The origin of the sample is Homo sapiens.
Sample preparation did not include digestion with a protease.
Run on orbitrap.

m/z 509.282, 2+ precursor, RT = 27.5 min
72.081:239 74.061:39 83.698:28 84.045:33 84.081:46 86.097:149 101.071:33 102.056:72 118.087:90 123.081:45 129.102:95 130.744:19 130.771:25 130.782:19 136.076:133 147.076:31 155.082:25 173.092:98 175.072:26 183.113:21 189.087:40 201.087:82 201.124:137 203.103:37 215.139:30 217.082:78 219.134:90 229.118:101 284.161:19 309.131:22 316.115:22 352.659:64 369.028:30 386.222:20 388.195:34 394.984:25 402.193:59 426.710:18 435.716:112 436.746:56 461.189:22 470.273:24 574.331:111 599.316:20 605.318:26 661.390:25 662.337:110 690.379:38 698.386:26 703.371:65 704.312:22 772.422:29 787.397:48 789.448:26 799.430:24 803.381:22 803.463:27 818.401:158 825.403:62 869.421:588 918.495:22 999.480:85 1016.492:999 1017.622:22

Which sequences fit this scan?
VEQNKVTTV, 0.99

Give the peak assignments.
72.081 is Imm-V, 74.061 is Imm-T, 84.045 is Imm-E-18, 84.081 is Imm-K-17, 101.071 is Imm-Q, 102.056 is Imm-E, 118.087 is y1, 201.124 is a2, 219.134 is y2, 229.118 is b2, 386.222 is y7-18^2, 599.316 is b5, 661.390 is y6, 698.386 is b6, 772.422 is y7-17, 789.448 is y7, 799.430 is b7, 918.495 is y8

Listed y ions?
y1, y2, y6, y7 and y8.

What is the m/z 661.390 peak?
You are looking at y6 at m/z 661.390, which corresponds to the last 6 residues (NKVTTV), charge 1+.

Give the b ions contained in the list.
b2, b5, b6 and b7.

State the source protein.
Filamin A-interacting protein 1-like (FILIP1L, Q4L180), residues 527 to 535.